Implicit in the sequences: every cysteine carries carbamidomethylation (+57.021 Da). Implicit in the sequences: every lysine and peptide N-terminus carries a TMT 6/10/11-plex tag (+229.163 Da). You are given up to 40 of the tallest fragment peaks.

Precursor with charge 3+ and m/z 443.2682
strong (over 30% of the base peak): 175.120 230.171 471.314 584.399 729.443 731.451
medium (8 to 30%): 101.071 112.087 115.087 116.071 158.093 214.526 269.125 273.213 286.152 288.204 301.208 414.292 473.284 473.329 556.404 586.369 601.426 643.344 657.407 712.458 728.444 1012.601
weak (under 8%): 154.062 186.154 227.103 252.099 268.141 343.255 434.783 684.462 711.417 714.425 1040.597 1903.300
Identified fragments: 175.120 (y1), 230.171 (tag ion), 158.093 (y1-NH3), 112.087 (imm(R-NH3)), 288.204 (y2), 643.344 (y5), 1012.601 (a7), 1040.597 (b7), 343.255 (b1)
Potential peptides:
#1 IVSRPEELR, probability 0.99
Molecular formula: C55[13C]4H103N16[15N]O17
Calculated mass: 1326.7822 Da
Mass error: +0.4 ppm
Explained intensity: 30%
Bonds covered: 4 of 8
Organism: Homo sapiens

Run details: This sample is of Homo sapiens origin. Experimental condition: strain: iPSC line with NKX2-1 GFP and SFTPC tdTomato reporters; material: iPSC-derived alveolar epithelial type 2 cells; genotype: doxycycline-inducible KRAS G12D in AAVS1; extract: whole proteome; tmt mix: doxycycline vs vehicle. The proteins had been digested by trypsin. Data acquired on Q Exactive HF-X. Fragment peaks have been charge-reduced to 1+ wherever their charge could be determined.